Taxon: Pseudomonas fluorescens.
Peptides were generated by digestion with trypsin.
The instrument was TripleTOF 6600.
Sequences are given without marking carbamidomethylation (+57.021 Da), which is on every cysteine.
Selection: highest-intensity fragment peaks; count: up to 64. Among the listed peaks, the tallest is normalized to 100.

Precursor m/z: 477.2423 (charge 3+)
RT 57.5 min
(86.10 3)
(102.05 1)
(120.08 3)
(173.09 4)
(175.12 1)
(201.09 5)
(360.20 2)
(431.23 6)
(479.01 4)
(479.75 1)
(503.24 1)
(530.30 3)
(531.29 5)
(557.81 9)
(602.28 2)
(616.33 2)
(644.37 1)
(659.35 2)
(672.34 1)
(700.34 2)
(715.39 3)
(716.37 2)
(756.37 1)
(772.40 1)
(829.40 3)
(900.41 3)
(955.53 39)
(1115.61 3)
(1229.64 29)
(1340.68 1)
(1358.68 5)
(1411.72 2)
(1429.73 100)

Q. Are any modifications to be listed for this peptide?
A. No modifications to list.

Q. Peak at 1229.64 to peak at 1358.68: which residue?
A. Here the gap is 129.04, a match for glutamate (E) with its residue mass of 129.04.

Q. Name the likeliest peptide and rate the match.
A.
* AEDWRLEVAGQR	very strong, 99%

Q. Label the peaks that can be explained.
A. y1 +R (175.12), y3 +GQ (360.20), y4 +A (431.23), y5 +V (530.30), y6 +E (659.35), y9++ +WRL (557.81), y10 +D (1229.64), y11 +E (1358.68), b2 +AE (201.09), b7 (900.41), y11-H2O (1340.68), a2 (173.09), imm(L/I) (86.10), imm(E) (102.05)

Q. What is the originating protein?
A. Probable malate:quinone oxidoreductase (mqo, Q9S3Q5), residues 387 to 398 (other genes whose proteins hold it: 5).